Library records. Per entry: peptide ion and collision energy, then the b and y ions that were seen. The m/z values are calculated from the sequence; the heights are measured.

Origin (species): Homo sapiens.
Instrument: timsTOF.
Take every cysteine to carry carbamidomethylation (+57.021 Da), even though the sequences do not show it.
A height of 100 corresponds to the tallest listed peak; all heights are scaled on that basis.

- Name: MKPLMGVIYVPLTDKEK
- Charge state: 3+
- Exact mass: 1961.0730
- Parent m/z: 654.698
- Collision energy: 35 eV
m/e | RelativeIntensity | label
:-: | :-: | :-:
260.14 | 14 | b2+
310.67 | 26 | y5++
404.25 | 12 | y3+
415.73 | 45 | y7++
435.75 | 23 | b8++
465.27 | 30 | y8++
470.28 | 41 | b4+
519.28 | 13 | y4+
615.34 | 15 | b11++
620.33 | 34 | y5+
658.34 | 15 | b6+
733.41 | 20 | y6+
746.91 | 19 | y13++
757.41 | 13 | b7+
830.46 | 100 | y7+
851.98 | 22 | y15++
870.49 | 37 | b8+
908.49 | 11 | b16++
929.53 | 8 | y8+
1033.56 | 12 | b9+
1092.59 | 28 | y9+
1132.63 | 19 | b10+
1205.68 | 16 | y10+
1304.75 | 7 | y11+
1361.77 | 12 | y12+
1492.81 | 15 | y13+
$$$$

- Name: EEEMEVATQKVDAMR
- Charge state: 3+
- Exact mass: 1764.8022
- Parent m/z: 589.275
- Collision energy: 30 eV
m/e | RelativeIntensity | label
:-: | :-: | :-:
388.14 | 19 | b3+
588.27 | 14 | b10++
624.32 | 21 | y11++
689.84 | 100 | y12++
695.31 | 30 | b12++
754.37 | 16 | y13++
818.89 | 23 | y14++
847.45 | 8 | y7+
$$$$

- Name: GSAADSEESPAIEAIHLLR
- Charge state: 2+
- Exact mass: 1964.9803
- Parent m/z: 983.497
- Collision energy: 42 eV
m/e | RelativeIntensity | label
:-: | :-: | :-:
401.29 | 100 | y3+
489.19 | 72 | b6+
538.35 | 75 | y4+
618.24 | 98 | b7+
722.47 | 76 | y6+
747.28 | 86 | b8+
834.31 | 74 | b9+
851.51 | 62 | y7+
964.59 | 47 | y8+
1002.40 | 48 | b11+
1115.49 | 55 | b12+
1132.68 | 80 | y10+
1219.72 | 26 | y11+
1244.53 | 90 | b13+
1348.76 | 87 | y12+
1428.65 | 38 | b15+
1477.80 | 30 | y13+
1564.83 | 35 | y14+
1678.79 | 45 | b17+
$$$$

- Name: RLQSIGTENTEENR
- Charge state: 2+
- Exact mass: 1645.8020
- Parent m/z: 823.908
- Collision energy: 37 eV
m/e | RelativeIntensity | label
:-: | :-: | :-:
398.25 | 46 | b3+
418.20 | 77 | y3+
648.29 | 82 | y5+
762.34 | 67 | y6+
885.48 | 54 | b8+
992.43 | 100 | y8+
1049.45 | 48 | y9+
1490.71 | 84 | y13+
$$$$

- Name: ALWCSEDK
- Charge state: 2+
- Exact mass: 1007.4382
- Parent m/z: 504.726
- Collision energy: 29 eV
m/e | RelativeIntensity | label
:-: | :-: | :-:
262.14 | 13 | y2+
371.21 | 15 | b3+
391.18 | 20 | y3+
478.21 | 49 | y4+
531.24 | 12 | b4+
638.24 | 60 | y5+
824.32 | 100 | y6+
937.41 | 14 | y7+
$$$$

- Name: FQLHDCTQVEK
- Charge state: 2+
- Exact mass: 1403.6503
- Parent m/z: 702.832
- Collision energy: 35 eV
m/e | RelativeIntensity | label
:-: | :-: | :-:
276.13 | 100 | b2+
276.16 | 63 | y2+
375.22 | 48 | y3+
389.22 | 66 | b3+
503.28 | 41 | y4+
526.28 | 41 | b4+
604.33 | 52 | y5+
641.30 | 30 | b5+
764.36 | 78 | y6+
801.33 | 46 | b6+
879.39 | 26 | y7+
902.38 | 21 | b7+
1016.45 | 69 | y8+
1030.44 | 45 | b8+
1129.51 | 38 | b9+
1129.53 | 51 | y9+
1258.55 | 33 | b10+
$$$$

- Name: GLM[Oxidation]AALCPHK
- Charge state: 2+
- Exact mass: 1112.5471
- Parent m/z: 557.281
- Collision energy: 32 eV
m/e | RelativeIntensity | label
:-: | :-: | :-:
284.17 | 62 | y2+
318.15 | 100 | b3+
381.22 | 71 | y3+
389.19 | 68 | b4+
460.22 | 69 | b5+
654.34 | 46 | y5+
725.38 | 89 | y6+
733.34 | 24 | b7+
796.41 | 65 | y7+
943.45 | 67 | y8+
$$$$

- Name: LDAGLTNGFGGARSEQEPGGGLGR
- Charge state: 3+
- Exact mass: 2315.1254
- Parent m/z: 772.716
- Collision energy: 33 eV
m/e | RelativeIntensity | label
:-: | :-: | :-:
300.16 | 46 | b3+
459.27 | 28 | y5+
516.29 | 16 | y6+
571.31 | 19 | b6+
613.34 | 35 | y7+
685.35 | 33 | b7+
742.38 | 20 | y8+
787.88 | 43 | b16++
787.89 | 43 | y16++
816.40 | 14 | y17++
852.40 | 48 | b17++
900.93 | 100 | b18++
929.44 | 65 | b19++
946.46 | 31 | b10+
980.49 | 10 | y20++
986.46 | 52 | b21++
1574.77 | 16 | y16+
$$$$

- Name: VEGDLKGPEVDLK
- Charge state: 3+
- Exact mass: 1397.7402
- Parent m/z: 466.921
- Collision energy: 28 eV
m/e | RelativeIntensity | label
:-: | :-: | :-:
229.12 | 15 | b2+
260.20 | 35 | y2+
286.14 | 6 | b3+
375.22 | 6 | y3+
398.71 | 10 | b8++
401.17 | 13 | b4+
443.26 | 55 | y8++
463.23 | 12 | b9++
474.29 | 21 | y4+
499.80 | 29 | y9++
514.25 | 8 | b5+
557.31 | 15 | y10++
570.28 | 12 | b11++
585.82 | 40 | y11++
603.33 | 8 | y5+
642.35 | 7 | b6+
650.34 | 64 | y12++
699.37 | 11 | b7+
700.39 | 20 | y6+
757.41 | 100 | y7+
796.42 | 6 | b8+
885.50 | 32 | y8+
925.46 | 8 | b9+
998.59 | 3 | y9+
1024.53 | 13 | b10+
1113.61 | 5 | y10+
1139.56 | 4 | b11+
$$$$